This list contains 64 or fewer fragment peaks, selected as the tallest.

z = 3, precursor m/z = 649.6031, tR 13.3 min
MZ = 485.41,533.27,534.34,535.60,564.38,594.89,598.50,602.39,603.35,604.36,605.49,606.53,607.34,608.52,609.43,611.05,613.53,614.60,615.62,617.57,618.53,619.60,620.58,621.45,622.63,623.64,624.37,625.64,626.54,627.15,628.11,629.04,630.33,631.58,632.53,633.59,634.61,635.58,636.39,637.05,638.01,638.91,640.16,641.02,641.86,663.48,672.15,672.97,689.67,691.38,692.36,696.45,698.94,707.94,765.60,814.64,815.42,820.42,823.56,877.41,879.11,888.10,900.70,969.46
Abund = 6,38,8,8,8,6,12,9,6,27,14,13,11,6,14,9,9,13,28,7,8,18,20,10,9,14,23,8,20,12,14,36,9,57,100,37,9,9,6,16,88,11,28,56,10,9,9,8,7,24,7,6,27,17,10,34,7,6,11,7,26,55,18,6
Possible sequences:
* TAEDGGHATETGESAGRGDE | 99%
Chemical formula: C74H115N25O37; Calculated monoisotopic mass: 1945.7886 Da; Share of listed intensity explained: 27%; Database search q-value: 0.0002; Organism: Haloferax volcanii; Measured neutral mass: 1945.787 Da; Order not shown by the fragments: T1-A2, D4-E10, G16-R17, G18-D19
Peaks accounted for: 533.27 [y5], 604.36 [y6], 691.38 [y7], 820.42 [y8], 877.41 [y9], 823.56 [y17++], 888.10 [y18++], 969.46 [b10], 485.41 [b10++], 564.38 [b12++], 629.04 [b13++], 707.94 [b15++], 814.64 [b17++], 900.70 [b19++], 534.34 [y5 isotope], 605.49 [y6 isotope], 692.36 [y7 isotope]

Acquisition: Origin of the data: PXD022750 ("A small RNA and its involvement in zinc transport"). The sample comes from Haloferax volcanii. Recorded for this sample: strain: H66; genotype: wild type; material: cells; extract: cytosolic fraction; medium: Hv-Ca medium with uracil; time: exponential phase (OD650 0.6-0.74). Enzymatic digestion was performed using trypsin. Recorded with CID fragmentation (instrument: LTQ Orbitrap Velos). The fragment scans are low resolution (about ±0.5 m/z).